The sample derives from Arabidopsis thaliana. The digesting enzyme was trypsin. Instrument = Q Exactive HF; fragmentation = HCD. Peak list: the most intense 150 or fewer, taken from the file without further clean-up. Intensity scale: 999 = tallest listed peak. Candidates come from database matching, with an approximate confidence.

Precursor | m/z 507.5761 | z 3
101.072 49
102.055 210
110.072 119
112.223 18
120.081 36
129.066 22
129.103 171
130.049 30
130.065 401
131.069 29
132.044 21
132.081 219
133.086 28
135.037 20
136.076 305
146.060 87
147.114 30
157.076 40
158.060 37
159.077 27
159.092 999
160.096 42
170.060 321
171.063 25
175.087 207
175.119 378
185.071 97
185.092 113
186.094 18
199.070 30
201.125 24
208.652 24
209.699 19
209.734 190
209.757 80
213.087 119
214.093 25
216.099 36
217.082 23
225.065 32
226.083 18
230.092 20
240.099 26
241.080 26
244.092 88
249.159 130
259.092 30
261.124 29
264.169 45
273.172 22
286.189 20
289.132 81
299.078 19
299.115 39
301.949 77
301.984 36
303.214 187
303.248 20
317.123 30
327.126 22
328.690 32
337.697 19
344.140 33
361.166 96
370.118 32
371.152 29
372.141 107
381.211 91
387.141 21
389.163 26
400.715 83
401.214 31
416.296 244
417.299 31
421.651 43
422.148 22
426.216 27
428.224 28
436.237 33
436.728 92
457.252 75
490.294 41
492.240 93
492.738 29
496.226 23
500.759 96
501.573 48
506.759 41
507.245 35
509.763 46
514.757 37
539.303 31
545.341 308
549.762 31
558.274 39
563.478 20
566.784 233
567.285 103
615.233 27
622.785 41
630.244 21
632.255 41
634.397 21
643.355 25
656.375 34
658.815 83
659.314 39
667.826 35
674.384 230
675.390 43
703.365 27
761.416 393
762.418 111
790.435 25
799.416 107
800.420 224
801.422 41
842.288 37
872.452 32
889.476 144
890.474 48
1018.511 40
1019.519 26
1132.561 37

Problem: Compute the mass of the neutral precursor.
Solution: M = (m/z − 1.00728) × 3 = 1519.706 Da.

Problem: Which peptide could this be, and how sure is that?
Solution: WW[Oxidation]NEQSEEIKR [fairly high]

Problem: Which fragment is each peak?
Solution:
m/z 159.092: imm(W)
m/z 761.416: y6
m/z 175.119: y1
m/z 545.341: y4
m/z 416.296: y3
m/z 566.784: y9++
m/z 674.384: y5
m/z 102.055: imm(E)
m/z 303.214: y2
m/z 889.476: y7
m/z 762.418: y6 isotope
m/z 567.285: y9++ isotope
m/z 500.759: y8-H2O++
m/z 361.166: a2
m/z 436.728: y7-NH3++
m/z 381.211: y6++
m/z 244.092: int. NE
m/z 658.815: y10-H2O++
m/z 289.132: int. W[Oxidation]N-CO
m/z 101.072: imm(Q)
m/z 501.573: parent-H2O+++
m/z 890.474: y7 isotope
m/z 509.763: y8++
m/z 264.169: y4-H2O++
m/z 675.390: y5 isotope
m/z 160.096: imm(W) isotope
m/z 1018.511: y8
m/z 558.274: y9-NH3++
m/z 659.314: y10-H2O++ isotope
m/z 1132.561: y9
m/z 216.099: int. QS
m/z 667.826: y10++
m/z 656.375: y5-H2O
m/z 436.237: y7-H2O++
m/z 872.452: y7-NH3
m/z 328.690: y5-H2O++
m/z 417.299: y3 isotope
m/z 259.092: int. EE
m/z 199.070: int. SE-H2O
m/z 317.123: int. W[Oxidation]N
m/z 371.152: b2-H2O
m/z 241.080: int. EE-H2O
m/z 1019.519: y8 isotope
m/z 389.163: b2
m/z 208.652: y3++
m/z 217.082: int. SE
m/z 273.172: y4++
m/z 286.189: y2-NH3
m/z 337.697: y5++
m/z 226.083: int. NE-H2O

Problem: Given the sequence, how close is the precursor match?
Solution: With a calculated m/z of 507.5758, the error comes to +0.6 ppm.

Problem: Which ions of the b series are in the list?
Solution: b2.